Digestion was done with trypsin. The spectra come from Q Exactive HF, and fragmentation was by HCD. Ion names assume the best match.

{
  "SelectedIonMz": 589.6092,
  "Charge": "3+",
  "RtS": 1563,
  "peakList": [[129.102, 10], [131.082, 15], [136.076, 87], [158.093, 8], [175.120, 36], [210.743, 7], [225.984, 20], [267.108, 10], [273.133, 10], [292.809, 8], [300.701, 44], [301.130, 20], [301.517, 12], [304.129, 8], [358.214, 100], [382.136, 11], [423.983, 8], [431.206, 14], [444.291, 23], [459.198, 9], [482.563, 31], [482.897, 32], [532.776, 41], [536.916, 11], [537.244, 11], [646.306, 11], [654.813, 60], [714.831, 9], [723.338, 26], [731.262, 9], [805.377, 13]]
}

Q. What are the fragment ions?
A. y1 = 175.120, y4 = 444.291, y5 2+ = 300.701, y6 2+ = 358.214, y9 2+ = 532.776, y11 2+ = 654.813, y12 2+ = 723.338, y12 3+ = 482.563, y13 3+ = 536.916, b4 = 459.198, y1-NH3 = 158.093, y11-NH3 2+ = 646.306, y12-NH3 2+ = 714.831, b3-H2O = 304.129, a2 = 131.082, a4 = 431.206, internal-HE = 267.108, internal-YH-CO = 273.133, internal-YH = 301.130, internal-HED = 382.136, imm Y = 136.076, y12 3+ isotope = 482.897

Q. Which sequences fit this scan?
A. SAYHEDAYDDRGVIR
Confidence: 99%